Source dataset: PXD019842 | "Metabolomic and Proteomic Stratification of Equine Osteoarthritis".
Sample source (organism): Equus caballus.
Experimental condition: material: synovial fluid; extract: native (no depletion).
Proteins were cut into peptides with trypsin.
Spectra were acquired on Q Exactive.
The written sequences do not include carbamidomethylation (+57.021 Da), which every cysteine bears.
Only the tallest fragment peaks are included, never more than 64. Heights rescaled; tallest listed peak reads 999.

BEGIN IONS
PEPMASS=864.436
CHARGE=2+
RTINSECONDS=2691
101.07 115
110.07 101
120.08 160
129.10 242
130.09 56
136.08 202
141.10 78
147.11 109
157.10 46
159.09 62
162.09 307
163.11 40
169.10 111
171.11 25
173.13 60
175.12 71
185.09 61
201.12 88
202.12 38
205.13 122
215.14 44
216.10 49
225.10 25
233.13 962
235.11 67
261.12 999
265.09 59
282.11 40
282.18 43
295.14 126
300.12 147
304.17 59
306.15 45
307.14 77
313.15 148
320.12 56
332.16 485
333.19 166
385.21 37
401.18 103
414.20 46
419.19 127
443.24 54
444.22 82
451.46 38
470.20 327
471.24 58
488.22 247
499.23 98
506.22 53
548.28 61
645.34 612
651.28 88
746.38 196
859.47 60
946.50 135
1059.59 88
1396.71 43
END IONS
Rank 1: (+26)-YAASSYLSLTPSQWK
Probability: 90%
Not ruled out: none
Calculated monoisotopic mass: 1726.8566 Da
Explained intensity: 79%
Bond coverage: 12 of 14
Protein: Immmunoglobulin lambda light chain variable region (IGL, A0A0A1E6M0)
Position in protein: 197-211
Organism: Equus caballus
Assigned peaks: 101.07 [Q immonium], 129.10 [y1-H2O], 130.09 [y1-NH3], 136.08 [Y immonium], 147.11 [y1], 157.10 [internal-PS-CO], 159.09 [W immonium], 162.09 [a1], 173.13 [internal-LS-CO], 185.09 [internal-PS], 201.12 [internal-LS], 215.14 [internal-LT], 216.10 [internal-SQ], 233.13 [a2], 261.12 [b2], 295.14 [internal-PSQ-H2O], 304.17 [a3], 313.15 [internal-PSQ], 332.16 [b3], 333.19 [y2], 401.18 [b4-H2O], 414.20 [internal-TPSQ], 419.19 [b4], 443.24 [y3-H2O], 444.22 [y3-NH3], 488.22 [b5-H2O], 499.23 [internal-PSQW], 506.22 [b5], 548.28 [y4], 645.34 [y5], 651.28 [b6-H2O], 746.38 [y6], 859.47 [y7], 946.50 [y8], 1059.59 [y9], 1396.71 [y12]